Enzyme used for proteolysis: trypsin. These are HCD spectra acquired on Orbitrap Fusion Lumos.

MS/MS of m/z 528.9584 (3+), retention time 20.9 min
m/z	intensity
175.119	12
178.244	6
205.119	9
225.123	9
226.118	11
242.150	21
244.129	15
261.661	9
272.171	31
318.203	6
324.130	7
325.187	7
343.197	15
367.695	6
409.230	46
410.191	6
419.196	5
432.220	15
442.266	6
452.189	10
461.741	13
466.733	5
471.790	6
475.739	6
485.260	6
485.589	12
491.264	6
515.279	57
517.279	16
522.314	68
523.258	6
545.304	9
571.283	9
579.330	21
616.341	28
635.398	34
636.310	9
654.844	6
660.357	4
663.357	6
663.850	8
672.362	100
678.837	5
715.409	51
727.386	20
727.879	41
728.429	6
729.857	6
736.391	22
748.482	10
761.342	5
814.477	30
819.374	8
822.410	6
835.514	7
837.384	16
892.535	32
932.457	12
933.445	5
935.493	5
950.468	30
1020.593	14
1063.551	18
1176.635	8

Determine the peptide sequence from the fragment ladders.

The precursor appears at m/z 528.9584 with charge 3+; its neutral mass is 1583.853 Da.

For the y series, read from the C-terminus and start from water plus a proton (19.018):
y1 175.119: +156.101 = R
y2 272.171: +97.052 = P
y3 409.230: +137.059 = H
y4 522.314: +113.084 = L/I
y5 635.398: +113.084 = L/I
y6 748.482: +113.084 = L/I
y7 835.514: +87.032 = S
y8 892.535: +57.021 = G
y9 1020.593: +128.058 = Q
Delta mass, final y ion to intact peptide (MH+): 564.27 = a stretch that the mass alone does not identify

Series: b; read from: N-terminus; start: a proton (1.007):
b2 242.150: +241.143 = possibly L/I + Q
b? 837.384: +595.234 = a stretch that the mass alone does not identify
b? 950.468: +113.084 = L/I
b? 1063.551: +113.083 = L/I
b? 1176.635: +113.084 = L/I
Subtract the last b ion from the whole peptide (MH+, less water): 390.22 = a stretch that the mass alone does not identify

Joining the ladders at b 242.150 and y 1020.593: 323.12 = possibly H + W

Reading, N- to C-terminus: <241.143><323.12>QGSLLLHPR (unresolved stretches are given as masses). L is written for L/I.

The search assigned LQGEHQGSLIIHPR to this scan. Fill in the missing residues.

241.143: LQ, 241.143 by calculation
323.12: GEH, 323.123 by calculation
Its calculated mass is 1583.853 Da, and the precursor gives 1583.853.

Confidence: 99%
Assignments:
175.119: y1
205.119: y3²⁺
225.123: b2-NH3
242.150: b2
261.661: y4²⁺
272.171: y2
318.203: y5²⁺
324.130: int. GEH
409.230: y3
410.191: b8-H2O²⁺
419.196: b8²⁺
452.189: int. QGEH
466.733: b9-H2O²⁺
475.739: b9²⁺
491.264: y13³⁺
522.314: y4
579.330: y10²⁺
635.398: y5
663.357: y12-H2O²⁺
663.850: y12-NH3²⁺
672.362: y12²⁺
727.386: y13-H2O²⁺
727.879: y13-NH3²⁺
736.391: y13²⁺
748.482: y6
819.374: b8-H2O
835.514: y7
837.384: b8
892.535: y8
932.457: b9-H2O
933.445: b9-NH3
950.468: b9
1020.593: y9
1063.551: b10
1176.635: b11
Probably mixed in: DKVVALAEGR, 2+, precursor 529.30. Ions: b2 244.129, b3 343.197, y4 432.220, b4 442.266, y5 545.304, y6 616.341, y7 715.409, y8 814.477